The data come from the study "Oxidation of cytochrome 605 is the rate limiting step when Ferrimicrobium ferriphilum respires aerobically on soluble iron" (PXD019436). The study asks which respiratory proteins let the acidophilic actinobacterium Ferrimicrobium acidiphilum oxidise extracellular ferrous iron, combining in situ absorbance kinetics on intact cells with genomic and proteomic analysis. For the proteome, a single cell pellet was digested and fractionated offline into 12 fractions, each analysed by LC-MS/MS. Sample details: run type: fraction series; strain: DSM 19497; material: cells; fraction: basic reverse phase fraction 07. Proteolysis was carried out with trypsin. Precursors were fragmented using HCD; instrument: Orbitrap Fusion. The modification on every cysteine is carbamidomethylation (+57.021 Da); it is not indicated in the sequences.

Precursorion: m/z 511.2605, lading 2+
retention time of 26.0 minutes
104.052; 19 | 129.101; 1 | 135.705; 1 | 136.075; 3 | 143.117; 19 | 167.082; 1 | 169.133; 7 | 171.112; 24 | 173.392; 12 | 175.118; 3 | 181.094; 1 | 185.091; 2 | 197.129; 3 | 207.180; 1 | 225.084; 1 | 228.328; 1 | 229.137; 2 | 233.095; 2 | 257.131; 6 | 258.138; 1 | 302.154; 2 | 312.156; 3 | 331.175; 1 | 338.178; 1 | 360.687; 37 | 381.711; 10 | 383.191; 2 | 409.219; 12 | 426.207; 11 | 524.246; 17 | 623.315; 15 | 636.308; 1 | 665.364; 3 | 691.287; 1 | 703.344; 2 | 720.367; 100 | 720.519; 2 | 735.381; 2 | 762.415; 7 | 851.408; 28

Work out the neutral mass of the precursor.
The value is 1020.506 Da, the product of (m/z − 1.00728) and 2.

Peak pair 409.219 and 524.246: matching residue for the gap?
A residue mass of 115.027, that of aspartate (D), matches the observed gap of 115.027.

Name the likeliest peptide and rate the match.
AVMPVDAYR 99%

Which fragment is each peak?
175.118: y1
409.219: y3
524.246: y4
623.315: y5
720.367: y6
360.687: y6++
851.408: y7
426.207: y7++
171.112: b2
302.154: b3
703.344: y6-NH3
143.117: a2
169.133: internal PV-CO
197.129: internal PV
312.156: internal PVD
383.191: internal PVDA
104.052: immonium M
136.075: immonium Y

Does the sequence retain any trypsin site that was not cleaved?
No missed cleavages.

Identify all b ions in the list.
b2 and b3.